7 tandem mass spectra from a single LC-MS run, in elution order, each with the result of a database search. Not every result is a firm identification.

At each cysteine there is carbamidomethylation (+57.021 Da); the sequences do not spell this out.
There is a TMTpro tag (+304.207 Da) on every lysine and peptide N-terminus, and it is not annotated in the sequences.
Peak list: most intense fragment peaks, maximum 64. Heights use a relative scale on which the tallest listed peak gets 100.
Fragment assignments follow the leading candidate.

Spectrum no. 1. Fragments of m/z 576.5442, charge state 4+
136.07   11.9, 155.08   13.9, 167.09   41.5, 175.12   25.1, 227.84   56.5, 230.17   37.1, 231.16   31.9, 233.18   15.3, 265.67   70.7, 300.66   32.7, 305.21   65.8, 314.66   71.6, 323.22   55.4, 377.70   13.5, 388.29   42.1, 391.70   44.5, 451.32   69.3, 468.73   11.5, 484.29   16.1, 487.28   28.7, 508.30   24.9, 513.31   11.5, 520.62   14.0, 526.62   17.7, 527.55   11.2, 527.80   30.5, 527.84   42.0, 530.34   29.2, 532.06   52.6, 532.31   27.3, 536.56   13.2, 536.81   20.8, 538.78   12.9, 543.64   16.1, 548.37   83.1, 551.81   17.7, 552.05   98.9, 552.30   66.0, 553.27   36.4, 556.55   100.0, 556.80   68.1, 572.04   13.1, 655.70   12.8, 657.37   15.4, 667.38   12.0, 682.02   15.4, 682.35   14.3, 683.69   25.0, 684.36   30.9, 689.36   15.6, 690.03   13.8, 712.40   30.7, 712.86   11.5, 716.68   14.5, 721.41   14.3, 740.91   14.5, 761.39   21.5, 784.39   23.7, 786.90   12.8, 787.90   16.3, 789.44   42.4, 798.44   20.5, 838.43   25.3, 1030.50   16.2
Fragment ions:
451.32: y1 +K
548.37: y2 +P
684.36: y9(2+)
712.86: y10(2+) +G
761.39: y11(2+) +P
838.43: y13(2+) +PG
231.16: b1(2+) +R
314.66: b2(2+) +S(ph)
391.70: b4(2+) +PG
468.73: b6(2+) +PG
712.40: y11-H3PO4(2+)
740.91: y12-H3PO4(2+)
789.44: y13-H3PO4(2+)
530.34: b2-H3PO4
265.67: b2-H3PO4(2+)
552.05: precursor-H3PO4(4+)
572.04: precursor-H2O(4+)
305.21: intact tag
552.30: precursor-H3PO4(4+) isotope
Leading candidate: RS(ph)PGPGPSQSPRS(ph)PK
ID confidence: leaning
Other candidates: RS(ph)PGPGPSQS(ph)PRSPK, doubtful; RS(ph)PGPGPS(ph)QSPRSPK, doubtful
The doubt is over which residue is modified.
Measured neutral mass: 2302.148 Da

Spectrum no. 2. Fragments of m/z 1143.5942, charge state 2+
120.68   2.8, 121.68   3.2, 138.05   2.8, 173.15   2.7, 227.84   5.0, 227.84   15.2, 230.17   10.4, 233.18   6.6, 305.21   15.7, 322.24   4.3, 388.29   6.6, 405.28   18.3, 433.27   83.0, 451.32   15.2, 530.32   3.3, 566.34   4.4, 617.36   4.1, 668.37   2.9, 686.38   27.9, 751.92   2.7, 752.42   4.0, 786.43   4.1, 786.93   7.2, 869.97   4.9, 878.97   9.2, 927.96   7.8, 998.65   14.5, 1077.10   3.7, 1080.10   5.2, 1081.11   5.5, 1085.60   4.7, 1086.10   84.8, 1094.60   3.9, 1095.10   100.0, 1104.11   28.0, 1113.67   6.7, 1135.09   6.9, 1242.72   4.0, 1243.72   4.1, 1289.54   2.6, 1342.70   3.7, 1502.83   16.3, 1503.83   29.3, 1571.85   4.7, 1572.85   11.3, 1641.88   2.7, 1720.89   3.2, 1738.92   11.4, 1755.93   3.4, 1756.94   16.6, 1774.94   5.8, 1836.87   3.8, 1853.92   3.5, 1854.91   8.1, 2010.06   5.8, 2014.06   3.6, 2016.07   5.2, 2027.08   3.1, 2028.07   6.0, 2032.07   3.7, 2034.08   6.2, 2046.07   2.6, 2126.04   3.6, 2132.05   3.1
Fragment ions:
451.32: y1 +K
566.34: y2 +D
998.65: y3 +K
1113.67: y4 +D
1242.72: y5 +E
1502.83: y7 +PY
751.92: y7(2+)
1853.92: y10 +PSS(ph)
433.27: b1 +Q
530.32: b2 +P
617.36: b3 +S
1571.85: y8-H3PO4
786.43: y8-H3PO4(2+)
1755.93: y10-H3PO4
686.38: b4-H3PO4
405.28: a1
1094.60: precursor-H3PO4(2+)
1135.09: precursor-NH3(2+)
305.21: intact tag
752.42: y7(2+) isotope
786.93: y8-H3PO4(2+) isotope
1243.72: y5 isotope
1503.83: y7 isotope
Leading candidate: QPSS(ph)PYEDKDK
ID confidence: confident
Formula: C79[13C]21H160N17[15N]6O34P; Monoisotopic mass: 2285.1762 Da; Mass error: -1.0 ppm; Intensity explained: 40%; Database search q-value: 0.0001; Measured neutral mass: 2285.174 Da

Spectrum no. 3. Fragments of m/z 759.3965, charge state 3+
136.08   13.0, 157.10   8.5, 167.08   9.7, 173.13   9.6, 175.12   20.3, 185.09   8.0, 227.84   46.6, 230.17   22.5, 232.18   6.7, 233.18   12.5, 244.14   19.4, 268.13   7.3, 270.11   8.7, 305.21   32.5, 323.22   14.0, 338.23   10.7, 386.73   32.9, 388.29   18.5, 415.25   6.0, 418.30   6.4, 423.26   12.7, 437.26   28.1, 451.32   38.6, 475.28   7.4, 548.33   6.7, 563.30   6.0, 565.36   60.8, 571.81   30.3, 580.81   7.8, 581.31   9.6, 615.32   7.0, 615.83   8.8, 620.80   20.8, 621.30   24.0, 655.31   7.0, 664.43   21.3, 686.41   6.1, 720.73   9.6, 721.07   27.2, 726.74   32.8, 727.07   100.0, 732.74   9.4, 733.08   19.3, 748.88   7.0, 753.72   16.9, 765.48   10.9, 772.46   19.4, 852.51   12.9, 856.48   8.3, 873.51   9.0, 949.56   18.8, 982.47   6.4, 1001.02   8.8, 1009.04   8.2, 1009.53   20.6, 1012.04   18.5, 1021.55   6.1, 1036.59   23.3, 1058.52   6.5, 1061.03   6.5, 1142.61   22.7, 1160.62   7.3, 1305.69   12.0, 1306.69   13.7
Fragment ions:
451.32: y1 +K
565.36: y2 +N
664.43: y3 +V
765.48: y4 +T
852.51: y5 +S
949.56: y6 +P
475.28: y6(2+)
1036.59: y7 +S
1305.69: y10 +PGD
418.30: b1 +L
620.80: b8(2+)
548.33: y2-NH3
686.41: b3-NH3
772.46: b4-H3PO4
386.73: b4-H3PO4(2+)
873.51: b5-H3PO4
437.26: b5-H3PO4(2+)
1142.61: b8-H3PO4
571.81: b8-H3PO4(2+)
615.32: b9-H3PO4(2+)
655.31: b9-H2O(2+)
726.74: precursor-H3PO4(3+)
753.72: precursor-NH3(3+)
157.10: int. SP-CO
167.08: int. SP-H2O
185.09: int. SP
270.11: int. PGD
305.21: intact tag
615.83: b9-H3PO4(2+) isotope
621.30: b8(2+) isotope
1306.69: y10 isotope
Leading candidate: LRES(ph)TPGDSPSTVNK
ID confidence: fairly confident
Other candidates: LREST(ph)PGDSPSTVNK, doubtful
The doubt is over which residue is modified.
Formula: C81[13C]14H161N22[15N]4O35P; Monoisotopic mass: 2275.1706 Da; Mass error: -1.3 ppm; Intensity explained: 52%; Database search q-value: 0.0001; Measured neutral mass: 2275.168 Da

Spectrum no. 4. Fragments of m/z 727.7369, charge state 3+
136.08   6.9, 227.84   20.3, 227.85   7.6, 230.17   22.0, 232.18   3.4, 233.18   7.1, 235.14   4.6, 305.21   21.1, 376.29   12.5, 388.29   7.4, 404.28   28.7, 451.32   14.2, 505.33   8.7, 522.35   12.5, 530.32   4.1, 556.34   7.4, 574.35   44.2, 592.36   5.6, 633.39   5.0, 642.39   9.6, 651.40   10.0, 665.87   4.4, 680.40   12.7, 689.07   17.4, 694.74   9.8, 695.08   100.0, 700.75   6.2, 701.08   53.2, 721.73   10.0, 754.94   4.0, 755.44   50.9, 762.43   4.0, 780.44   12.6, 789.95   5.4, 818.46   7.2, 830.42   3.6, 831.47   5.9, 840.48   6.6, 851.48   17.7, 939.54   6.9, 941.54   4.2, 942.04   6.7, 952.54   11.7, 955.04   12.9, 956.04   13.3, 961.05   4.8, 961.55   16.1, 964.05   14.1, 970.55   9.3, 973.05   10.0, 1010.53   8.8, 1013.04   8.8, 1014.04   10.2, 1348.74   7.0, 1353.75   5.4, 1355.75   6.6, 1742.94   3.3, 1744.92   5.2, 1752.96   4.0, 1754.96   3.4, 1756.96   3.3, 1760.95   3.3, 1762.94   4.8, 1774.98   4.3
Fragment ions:
451.32: y1 +K
522.35: y2 +A
651.40: y3 +E
780.44: y4 +E
851.48: y5 +A
642.39: y6(2+) +K
755.44: y8(2+) +PE
404.28: b1 +V
505.33: b2 +T
665.87: b6(2+)
830.42: b9(2+) +AEE
633.39: y3-H2O
762.43: y4-H2O
789.95: y9-H3PO4(2+)
840.48: y10-H3PO4(2+)
574.35: b3-H3PO4
376.29: a1
695.08: precursor-H3PO4(3+)
721.73: precursor-H2O(3+)
305.21: intact tag
Leading candidate: VTS(ph)PEKAEEAK
ID confidence: confident
Formula: C74[13C]21H161N16[15N]6O32P; Monoisotopic mass: 2180.1912 Da; Mass error: -1.0 ppm; Intensity explained: 49%; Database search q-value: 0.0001; Measured neutral mass: 2180.189 Da

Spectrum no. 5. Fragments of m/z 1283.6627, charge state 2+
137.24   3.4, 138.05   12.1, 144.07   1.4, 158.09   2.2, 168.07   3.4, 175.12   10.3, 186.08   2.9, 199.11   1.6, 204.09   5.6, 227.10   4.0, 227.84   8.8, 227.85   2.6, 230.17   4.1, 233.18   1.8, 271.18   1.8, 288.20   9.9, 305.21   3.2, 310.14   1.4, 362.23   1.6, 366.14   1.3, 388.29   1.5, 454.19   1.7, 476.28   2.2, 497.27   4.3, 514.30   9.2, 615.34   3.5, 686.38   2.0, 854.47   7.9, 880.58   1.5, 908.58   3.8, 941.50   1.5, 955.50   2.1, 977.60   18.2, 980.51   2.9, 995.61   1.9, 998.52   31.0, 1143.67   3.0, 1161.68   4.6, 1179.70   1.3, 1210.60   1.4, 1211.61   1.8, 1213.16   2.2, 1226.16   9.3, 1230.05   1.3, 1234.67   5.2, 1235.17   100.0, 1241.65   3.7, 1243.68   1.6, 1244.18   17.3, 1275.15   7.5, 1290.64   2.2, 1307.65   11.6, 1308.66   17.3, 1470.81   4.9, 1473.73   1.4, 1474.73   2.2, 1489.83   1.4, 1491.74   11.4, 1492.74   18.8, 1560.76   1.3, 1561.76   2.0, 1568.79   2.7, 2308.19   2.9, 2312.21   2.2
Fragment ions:
175.12: y1 +R
288.20: y2 +I
514.30: y4 +PE
615.34: y5 +T
686.38: y6 +A
854.47: y8 +PA
941.50: y9 +S
998.52: y10 +G
1210.60: y12 +PD
1307.65: y13 +P
1491.74: y15 +PS
362.23: b1 +G
476.28: b2 +N
908.58: b3 +K
1568.79: b9
158.09: y1-NH3
271.18: y2-NH3
497.27: y4-NH3
980.51: y10-H2O
1290.64: y13-NH3
1473.73: y15-H2O
1560.76: y16-H3PO4
977.60: b4-H3PO4
1161.68: b6-H3PO4
1241.65: b6-H2O
1470.81: b9-H3PO4
880.58: a3
1234.67: precursor-H3PO4(2+)
1275.15: precursor-NH3(2+)
199.11: int. TP
227.10: int. PE
310.14: int. PPD
454.19: int. PPDGS
305.21: intact tag
1211.61: y12 isotope
1308.66: y13 isotope
1474.73: y15-H2O isotope
1492.74: y15 isotope
1561.76: y16-H3PO4 isotope
Leading candidate: GNKS(ph)PSPPDGSPAATPEIR
ID confidence: fairly confident
Other candidates: GNKSPS(ph)PPDGSPAATPEIR, doubtful
The doubt is over which residue is modified.
Formula: C95[13C]14H179N26[15N]4O38P; Monoisotopic mass: 2565.3085 Da; Mass error: +0.9 ppm; Intensity explained: 54%; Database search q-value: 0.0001; Measured neutral mass: 2565.311 Da

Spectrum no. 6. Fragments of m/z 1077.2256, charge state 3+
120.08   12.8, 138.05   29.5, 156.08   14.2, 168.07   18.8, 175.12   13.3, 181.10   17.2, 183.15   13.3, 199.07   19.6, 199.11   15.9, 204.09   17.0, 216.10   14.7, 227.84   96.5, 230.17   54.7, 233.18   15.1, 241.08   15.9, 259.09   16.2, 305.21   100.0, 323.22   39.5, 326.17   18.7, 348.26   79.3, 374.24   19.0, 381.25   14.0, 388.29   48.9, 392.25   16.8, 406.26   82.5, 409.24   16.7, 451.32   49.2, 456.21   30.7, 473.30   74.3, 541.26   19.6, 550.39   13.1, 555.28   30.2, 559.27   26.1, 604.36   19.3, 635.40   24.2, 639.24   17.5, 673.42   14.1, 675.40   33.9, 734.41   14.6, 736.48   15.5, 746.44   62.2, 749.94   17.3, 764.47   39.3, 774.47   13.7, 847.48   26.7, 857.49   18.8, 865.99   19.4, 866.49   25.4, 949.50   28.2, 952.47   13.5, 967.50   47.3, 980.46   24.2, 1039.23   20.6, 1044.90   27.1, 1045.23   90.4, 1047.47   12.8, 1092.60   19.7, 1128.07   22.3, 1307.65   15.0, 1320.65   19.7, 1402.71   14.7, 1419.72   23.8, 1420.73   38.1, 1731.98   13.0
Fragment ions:
639.24: y5
1047.47: y9
406.26: b1 +T
604.36: b3 +PT
675.40: b4 +A
746.44: b5 +A
847.48: b6 +T
1320.65: b10
1419.72: b11 +V
216.10: y2-H3PO4
541.26: y5-H3PO4
949.50: y9-H3PO4
1402.71: b11-NH3
326.17: int. EVP
409.24: int. PPTL
764.47: int. PPHK
305.21: intact tag
1420.73: b11 isotope
Leading candidate: TPTAATSQEEVPPHKPPTLPLDQS(ph)
ID confidence: doubtful
Other candidates: TPTAATS(ph)QEEVPPHKPPTLPLDQS, doubtful; TPTAATSQEEVPPHKPPT(ph)LPLDQS, doubtful
The doubt is over which residue is modified.
Measured neutral mass: 3228.655 Da

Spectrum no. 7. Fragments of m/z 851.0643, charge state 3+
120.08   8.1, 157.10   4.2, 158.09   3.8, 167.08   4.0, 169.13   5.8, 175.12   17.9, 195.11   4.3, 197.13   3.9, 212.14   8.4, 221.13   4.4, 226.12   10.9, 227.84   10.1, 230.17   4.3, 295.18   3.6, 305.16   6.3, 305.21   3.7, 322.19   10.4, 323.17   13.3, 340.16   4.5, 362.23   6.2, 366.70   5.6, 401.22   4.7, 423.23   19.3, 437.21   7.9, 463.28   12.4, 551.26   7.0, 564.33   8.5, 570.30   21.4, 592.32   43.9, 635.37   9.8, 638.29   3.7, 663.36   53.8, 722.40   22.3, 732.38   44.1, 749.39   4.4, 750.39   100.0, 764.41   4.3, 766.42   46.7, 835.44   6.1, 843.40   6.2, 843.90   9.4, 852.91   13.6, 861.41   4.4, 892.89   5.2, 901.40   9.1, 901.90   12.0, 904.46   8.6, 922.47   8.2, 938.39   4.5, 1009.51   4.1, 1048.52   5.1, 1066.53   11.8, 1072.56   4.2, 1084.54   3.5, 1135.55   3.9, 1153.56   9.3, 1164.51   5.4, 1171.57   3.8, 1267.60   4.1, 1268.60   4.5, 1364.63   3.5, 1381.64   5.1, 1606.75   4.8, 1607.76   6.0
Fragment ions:
175.12: y1 +R
322.19: y2 +F
423.23: y3 +T
570.30: y4 +F
766.42: y6 +PV
1164.51: y10
901.40: y16(2+)
362.23: b1 +G
463.28: b2 +T
592.32: b3 +E
663.36: b4 +A
750.39: b5 +S
1072.56: b8 +PPQ
158.09: y1-NH3
305.16: y2-NH3
749.39: y6-NH3
835.44: y7-H3PO4
922.47: y8-H3PO4
1009.51: y9-H3PO4
1066.53: y10-H3PO4
1153.56: y11-H3PO4
1267.60: y12-H3PO4
1381.64: y13-H3PO4
1606.75: y15-H3PO4
892.89: y16-NH3(2+)
732.38: b5-H2O
564.33: a3
635.37: a4
722.40: a5
169.13: int. PV-CO
195.11: int. PP
197.13: int. PV
226.12: int. PQ
323.17: int. PPQ
340.16: int. PQN
437.21: int. PPQN
551.26: int. PPQNN
638.29: int. PPQNNS
120.08: immonium F
305.21: intact tag
901.90: y16(2+) isotope
1268.60: y12-H3PO4 isotope
1607.76: y15-H3PO4 isotope
Leading candidate: GTEASPPQNNSGSSS(ph)PVFTFR
ID confidence: fairly confident
Formula: C100[13C]7H165N28[15N]2O40P; Monoisotopic mass: 2550.1713 Da; Mass error: -0.1 ppm; Intensity explained: 83%; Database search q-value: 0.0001; Measured neutral mass: 2550.171 Da

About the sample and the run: Sampled organism(s): Homo sapiens. Experimental condition: method: TMTpro 18-plex, Orbitrap HCD MS2. Proteins were proteolysed with trypsin. Peptides were fragmented with HCD.